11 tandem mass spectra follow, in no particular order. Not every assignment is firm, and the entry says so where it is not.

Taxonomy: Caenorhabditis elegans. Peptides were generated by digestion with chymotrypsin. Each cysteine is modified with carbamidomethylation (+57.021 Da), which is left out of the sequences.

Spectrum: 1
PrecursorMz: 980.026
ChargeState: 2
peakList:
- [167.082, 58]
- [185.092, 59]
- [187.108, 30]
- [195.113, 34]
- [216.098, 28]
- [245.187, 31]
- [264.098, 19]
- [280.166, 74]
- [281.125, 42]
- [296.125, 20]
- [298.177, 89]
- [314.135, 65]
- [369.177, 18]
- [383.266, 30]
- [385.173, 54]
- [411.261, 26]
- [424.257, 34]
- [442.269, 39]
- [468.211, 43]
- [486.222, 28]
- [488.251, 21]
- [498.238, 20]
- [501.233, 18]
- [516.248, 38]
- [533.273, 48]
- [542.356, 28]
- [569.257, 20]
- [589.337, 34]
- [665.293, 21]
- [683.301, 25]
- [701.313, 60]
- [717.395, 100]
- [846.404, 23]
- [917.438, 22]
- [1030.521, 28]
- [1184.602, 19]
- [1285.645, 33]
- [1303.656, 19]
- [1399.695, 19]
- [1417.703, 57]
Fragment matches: 245.187 = y2, 542.356 = y5, 442.269 = b4, 589.337 = b5, 717.395 = b6, 1030.521 = b9, 1303.656 = b12, 1417.703 = b13, 424.257 = b4-H2O, 1184.602 = b11-H2O, 1285.645 = b12-H2O, 1399.695 = b13-H2O, 280.166 = int PSL-H2O, 296.125 = int PTD-H2O, 298.177 = int PSL, 314.135 = int PTD, 385.173 = int PTDA, 411.261 = int PSLI, 486.222 = int PTDAT, 533.273 = int KEFQ
Sequence: AIKEFQPTDATTNPSLIL - fairly confident, 90%

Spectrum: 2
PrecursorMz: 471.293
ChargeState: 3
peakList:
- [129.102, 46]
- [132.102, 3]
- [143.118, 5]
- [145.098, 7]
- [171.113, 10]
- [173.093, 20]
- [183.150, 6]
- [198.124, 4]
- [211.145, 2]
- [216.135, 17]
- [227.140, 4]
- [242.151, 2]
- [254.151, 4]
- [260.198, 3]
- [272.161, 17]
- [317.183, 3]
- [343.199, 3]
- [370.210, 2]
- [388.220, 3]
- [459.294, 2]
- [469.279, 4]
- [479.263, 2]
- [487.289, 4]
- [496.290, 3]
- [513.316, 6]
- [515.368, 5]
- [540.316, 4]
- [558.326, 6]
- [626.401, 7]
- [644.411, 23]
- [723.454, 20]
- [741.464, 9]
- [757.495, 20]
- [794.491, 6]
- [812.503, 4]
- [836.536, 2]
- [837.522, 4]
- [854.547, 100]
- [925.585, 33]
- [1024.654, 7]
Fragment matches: 132.102 = y1, 260.198 = y2, 515.368 = y4, 644.411 = y5, 757.495 = y6, 854.547 = y7, 925.585 = y8, 1024.654 = y9, 216.135 = b2, 317.183 = b3, 388.220 = b4, 487.289 = b5, 558.326 = b6, 626.401 = y5-H2O, 836.536 = y7-H2O, 837.522 = y7-NH3, 198.124 = b2-H2O, 370.210 = b4-H2O, 469.279 = b5-H2O, 540.316 = b6-H2O, 459.294 = a5, 143.118 = int AV-CO, 145.098 = int TA-CO, 171.113 = int AV, 173.093 = int TA, 183.150 = int PI-CO, 211.145 = int PI, 242.151 = int AVA, 254.151 = int TAV-H2O, 272.161 = int TAV, 343.199 = int TAVA, 496.290 = int PIER, 513.316 = int ERVK, 723.454 = int PIERVK
Sequence: SKTAVAPIERVKL - confident, 99%

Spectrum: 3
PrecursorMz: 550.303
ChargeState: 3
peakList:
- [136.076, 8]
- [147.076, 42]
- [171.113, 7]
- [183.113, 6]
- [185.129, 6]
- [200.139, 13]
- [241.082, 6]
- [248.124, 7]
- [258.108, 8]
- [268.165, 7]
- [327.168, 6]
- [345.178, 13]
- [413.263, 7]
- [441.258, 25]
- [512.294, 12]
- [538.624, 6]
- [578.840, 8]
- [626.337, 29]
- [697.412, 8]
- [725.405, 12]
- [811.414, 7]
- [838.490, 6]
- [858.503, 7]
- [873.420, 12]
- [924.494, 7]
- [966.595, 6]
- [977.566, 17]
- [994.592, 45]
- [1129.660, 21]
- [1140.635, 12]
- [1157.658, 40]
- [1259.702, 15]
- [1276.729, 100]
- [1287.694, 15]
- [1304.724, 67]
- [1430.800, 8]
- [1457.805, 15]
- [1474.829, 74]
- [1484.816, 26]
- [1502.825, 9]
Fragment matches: 147.076 = y1, 248.124 = y2, 345.178 = y3, 811.414 = y6, 924.494 = y7, 441.258 = b4, 512.294 = b5, 626.337 = b6, 725.405 = b7, 838.490 = b8, 994.592 = b9, 1157.658 = b10, 1304.724 = b11, 1502.825 = b13, 327.168 = y3-H2O, 977.566 = b9-NH3, 1140.635 = b10-NH3, 1287.694 = b11-NH3, 1484.816 = b13-H2O, 413.263 = a4, 697.412 = a7, 966.595 = a9, 1129.660 = a10, 1276.729 = a11, 1474.829 = a13, 185.129 = int LA, 136.076 = immonium Y
Sequence: RGNLANVIRYFPTQ - tentative, 50%; or RGNLANVLRYFPTQ - tentative, 50%
The sequence fits with Ile and with Leu.

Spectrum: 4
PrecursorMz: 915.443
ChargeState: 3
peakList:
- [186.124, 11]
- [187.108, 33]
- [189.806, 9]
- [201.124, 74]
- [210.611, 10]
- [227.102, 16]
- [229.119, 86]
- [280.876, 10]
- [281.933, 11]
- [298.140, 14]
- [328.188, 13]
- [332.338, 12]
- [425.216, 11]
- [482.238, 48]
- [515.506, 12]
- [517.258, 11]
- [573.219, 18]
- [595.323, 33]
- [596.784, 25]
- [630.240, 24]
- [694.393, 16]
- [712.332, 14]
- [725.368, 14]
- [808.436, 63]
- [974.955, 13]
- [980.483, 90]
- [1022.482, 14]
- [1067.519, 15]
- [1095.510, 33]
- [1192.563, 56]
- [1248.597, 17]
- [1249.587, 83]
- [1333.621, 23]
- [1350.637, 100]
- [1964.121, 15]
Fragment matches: 425.216 = y3, 482.238 = y4, 595.323 = y5, 694.393 = y6, 808.436 = y7, 980.483 = y9, 1095.510 = y10, 1192.563 = y11, 596.784 = y11++, 1249.587 = y12, 1350.637 = y13, 229.119 = b2, 328.188 = b3, 1022.482 = b10-NH3, 201.124 = a2, 186.124 = int GK, 227.102 = int PE, 298.140 = int PEA
Sequence: DLVEGKNGPEAANVTGPN[+0.9840]GDNVIGSRY - fairly confident, 90%

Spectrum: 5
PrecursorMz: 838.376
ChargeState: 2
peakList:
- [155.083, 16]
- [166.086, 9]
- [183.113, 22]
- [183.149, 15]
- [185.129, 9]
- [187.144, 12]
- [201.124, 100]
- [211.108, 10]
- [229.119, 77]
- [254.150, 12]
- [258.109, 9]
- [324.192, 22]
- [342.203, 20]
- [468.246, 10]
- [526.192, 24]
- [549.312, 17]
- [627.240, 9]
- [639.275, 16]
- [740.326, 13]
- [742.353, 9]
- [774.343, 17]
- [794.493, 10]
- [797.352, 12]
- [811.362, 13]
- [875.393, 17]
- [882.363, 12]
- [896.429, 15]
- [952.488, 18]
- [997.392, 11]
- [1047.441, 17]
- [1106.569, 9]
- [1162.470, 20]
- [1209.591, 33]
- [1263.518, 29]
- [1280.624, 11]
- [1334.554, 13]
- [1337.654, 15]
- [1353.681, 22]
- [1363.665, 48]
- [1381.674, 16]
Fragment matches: 166.086 = y1, 774.343 = y7, 875.393 = y8, 1047.441 = y10, 1162.470 = y11, 1263.518 = y12, 1334.554 = y13, 229.119 = b2, 342.203 = b3, 211.108 = b2-H2O, 324.192 = b3-H2O, 201.124 = a2, 185.129 = int LA
Sequence: EVLATN[+0.9840]GDTHLGGEDF - confident, 99%

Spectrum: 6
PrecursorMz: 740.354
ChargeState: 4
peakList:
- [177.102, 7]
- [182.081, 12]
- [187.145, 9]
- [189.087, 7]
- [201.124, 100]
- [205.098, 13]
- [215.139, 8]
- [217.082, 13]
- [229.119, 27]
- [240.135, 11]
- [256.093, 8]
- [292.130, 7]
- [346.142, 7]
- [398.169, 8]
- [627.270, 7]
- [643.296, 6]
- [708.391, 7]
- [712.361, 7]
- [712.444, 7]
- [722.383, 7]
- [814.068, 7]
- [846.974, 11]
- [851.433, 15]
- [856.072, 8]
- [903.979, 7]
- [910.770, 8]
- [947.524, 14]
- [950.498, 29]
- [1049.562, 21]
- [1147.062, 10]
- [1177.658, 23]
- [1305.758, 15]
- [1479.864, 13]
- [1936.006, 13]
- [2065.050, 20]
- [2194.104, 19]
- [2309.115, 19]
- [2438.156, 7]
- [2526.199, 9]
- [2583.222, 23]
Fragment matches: 182.081 = y1, 722.383 = y6, 851.433 = y7, 950.498 = y8, 1049.562 = y9, 1177.658 = y10, 1305.758 = y11, 903.979 = y15++, 1936.006 = y16, 2065.050 = y17, 2194.104 = y18, 2309.115 = y19, 2438.156 = y20, 229.119 = b2, 201.124 = a2, 177.102 = int FG-CO, 189.087 = int SE-CO, 205.098 = int FG, 217.082 = int SE, 292.130 = int FGS
Sequence: DLFGSEDEEEDEEKKKVVEERLAAY isolated at M+1 - confident, 99%

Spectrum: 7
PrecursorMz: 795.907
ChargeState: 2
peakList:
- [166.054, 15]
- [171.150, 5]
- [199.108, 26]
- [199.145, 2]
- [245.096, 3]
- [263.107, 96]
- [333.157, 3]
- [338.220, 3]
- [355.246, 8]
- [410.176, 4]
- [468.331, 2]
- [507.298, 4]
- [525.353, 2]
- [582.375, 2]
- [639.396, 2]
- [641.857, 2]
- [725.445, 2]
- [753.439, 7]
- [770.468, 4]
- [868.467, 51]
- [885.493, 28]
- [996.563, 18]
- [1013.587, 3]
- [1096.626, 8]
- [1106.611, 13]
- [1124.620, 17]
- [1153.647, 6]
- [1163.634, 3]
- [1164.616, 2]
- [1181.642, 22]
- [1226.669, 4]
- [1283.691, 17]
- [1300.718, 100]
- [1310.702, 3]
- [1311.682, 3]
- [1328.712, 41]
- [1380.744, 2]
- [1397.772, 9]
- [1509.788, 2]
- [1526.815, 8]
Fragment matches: 166.054 = y1, 263.107 = y2, 410.176 = y3, 199.145 = b2, 355.246 = b3, 468.331 = b4, 525.353 = b5, 582.375 = b6, 639.396 = b7, 753.439 = b8, 868.467 = b9, 996.563 = b10, 1124.620 = b11, 1181.642 = b12, 1328.712 = b13, 199.108 = y2-CH4SO, 245.096 = y2-H2O, 338.220 = b3-NH3, 1106.611 = b11-H2O, 1163.634 = b12-H2O, 1164.616 = b12-NH3, 1310.702 = b13-H2O, 1311.682 = b13-NH3, 171.150 = a2, 725.445 = a8, 1096.626 = a11, 1153.647 = a12, 1300.718 = a13, 333.157 = int QGF
Sequence: VVRIGGGNDKQGFPM[+15.9949] - confident, 99%

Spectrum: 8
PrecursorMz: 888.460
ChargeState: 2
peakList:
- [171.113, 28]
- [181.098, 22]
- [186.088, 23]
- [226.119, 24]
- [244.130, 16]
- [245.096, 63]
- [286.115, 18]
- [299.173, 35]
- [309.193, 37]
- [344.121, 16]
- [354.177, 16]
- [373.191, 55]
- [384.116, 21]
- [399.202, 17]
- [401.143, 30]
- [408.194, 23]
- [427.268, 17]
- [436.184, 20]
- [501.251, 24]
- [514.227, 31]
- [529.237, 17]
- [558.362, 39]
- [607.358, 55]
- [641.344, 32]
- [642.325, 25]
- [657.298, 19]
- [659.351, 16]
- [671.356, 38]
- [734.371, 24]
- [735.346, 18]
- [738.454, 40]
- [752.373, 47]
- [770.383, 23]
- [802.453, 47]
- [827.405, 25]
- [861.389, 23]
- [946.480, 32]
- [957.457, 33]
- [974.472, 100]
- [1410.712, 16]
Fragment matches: 558.362 = y5, 802.453 = y7, 171.113 = b2, 399.202 = b5, 514.227 = b6, 642.325 = b7, 770.383 = b8, 827.405 = b9, 974.472 = b10, 738.454 = y7-CH4SO, 752.373 = b8-H2O, 957.457 = b10-NH3, 1410.712 = b14-CH4SO, 946.480 = a10, 286.115 = int GGGN, 299.173 = int QGI, 344.121 = int GGND, 373.191 = int PM[+15.9949]K, 427.268 = int KQGI, 501.251 = int PM[+15.9949]KQ, 671.356 = int PM[+15.9949]KQGI
Sequence: IGGGNDKQGFPM[+15.9949]KQGIL - confident, 99%

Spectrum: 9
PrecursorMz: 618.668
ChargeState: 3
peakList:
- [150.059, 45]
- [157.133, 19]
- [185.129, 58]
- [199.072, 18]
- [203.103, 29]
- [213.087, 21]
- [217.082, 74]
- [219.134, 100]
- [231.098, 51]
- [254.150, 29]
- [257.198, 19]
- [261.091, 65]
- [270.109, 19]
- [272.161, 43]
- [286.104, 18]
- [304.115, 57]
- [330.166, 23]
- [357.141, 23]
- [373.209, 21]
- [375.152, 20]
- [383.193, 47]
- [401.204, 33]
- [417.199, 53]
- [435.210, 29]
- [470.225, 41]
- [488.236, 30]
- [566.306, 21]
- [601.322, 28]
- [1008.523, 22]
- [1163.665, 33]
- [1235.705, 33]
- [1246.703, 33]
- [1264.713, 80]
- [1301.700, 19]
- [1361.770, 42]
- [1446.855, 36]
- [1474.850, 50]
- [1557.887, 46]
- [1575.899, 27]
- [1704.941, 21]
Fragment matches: 150.059 = y1, 257.198 = b2, 566.306 = b5, 1163.665 = b10, 1264.713 = b11, 1361.770 = b12, 1474.850 = b13, 1575.899 = b14, 1704.941 = b15, 261.091 = y2-H2O, 1246.703 = b11-H2O, 1557.887 = b14-H2O, 1446.855 = a13
Sequence: KKHGDKRVVDTPITEM - confident, 99%

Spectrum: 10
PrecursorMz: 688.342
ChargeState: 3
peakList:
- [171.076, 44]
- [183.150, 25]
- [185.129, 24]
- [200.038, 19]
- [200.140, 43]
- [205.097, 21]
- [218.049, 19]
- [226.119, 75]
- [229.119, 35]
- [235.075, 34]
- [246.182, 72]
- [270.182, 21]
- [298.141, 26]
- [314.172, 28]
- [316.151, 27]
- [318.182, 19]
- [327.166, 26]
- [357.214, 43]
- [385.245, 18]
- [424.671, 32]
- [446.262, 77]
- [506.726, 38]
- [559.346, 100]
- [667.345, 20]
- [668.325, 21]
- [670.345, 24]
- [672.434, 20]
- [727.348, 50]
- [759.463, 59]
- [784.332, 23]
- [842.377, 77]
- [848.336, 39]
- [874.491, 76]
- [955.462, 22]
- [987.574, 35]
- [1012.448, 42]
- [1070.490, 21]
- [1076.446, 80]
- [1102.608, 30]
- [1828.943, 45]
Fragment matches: 246.182 = y2, 446.262 = y4, 559.346 = y5, 672.434 = y6, 759.463 = y7, 874.491 = y8, 987.574 = y9, 1102.608 = y10, 1828.943 = y16, 235.075 = b2, 848.336 = b7, 424.671 = b7++, 1076.446 = b9, 357.214 = y3-H2O, 171.076 = b2-CH4SO, 784.332 = b7-CH4SO, 1012.448 = b9-CH4SO, 185.129 = int IA, 229.119 = int LD, 298.141 = int LDS-H2O, 314.172 = int IAE, 316.151 = int LDS, 385.245 = int SIIA
Sequence: SM[+15.9949]DNNRNLDLDSIIAEVK - confident, 99%

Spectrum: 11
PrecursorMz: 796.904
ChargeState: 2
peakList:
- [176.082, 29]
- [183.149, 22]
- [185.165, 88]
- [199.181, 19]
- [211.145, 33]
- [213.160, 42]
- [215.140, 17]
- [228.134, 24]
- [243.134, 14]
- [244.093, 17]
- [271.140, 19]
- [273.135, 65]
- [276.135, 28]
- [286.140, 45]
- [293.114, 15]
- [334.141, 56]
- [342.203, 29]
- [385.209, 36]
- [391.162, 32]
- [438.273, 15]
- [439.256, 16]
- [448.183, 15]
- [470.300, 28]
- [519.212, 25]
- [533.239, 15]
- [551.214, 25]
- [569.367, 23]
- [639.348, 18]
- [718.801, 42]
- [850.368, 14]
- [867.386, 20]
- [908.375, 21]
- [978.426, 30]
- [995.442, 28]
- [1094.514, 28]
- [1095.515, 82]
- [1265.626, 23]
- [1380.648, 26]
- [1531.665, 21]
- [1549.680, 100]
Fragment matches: 867.386 = y7, 995.442 = y8, 1094.514 = y9, 213.160 = b2, 385.209 = b4, 978.426 = y8-NH3, 185.165 = a2, 286.140 = int LDG, 1095.515 = y9 iso1
Sequence: VLDGIVQATERDEF isolated at M+1 - fairly confident, 90%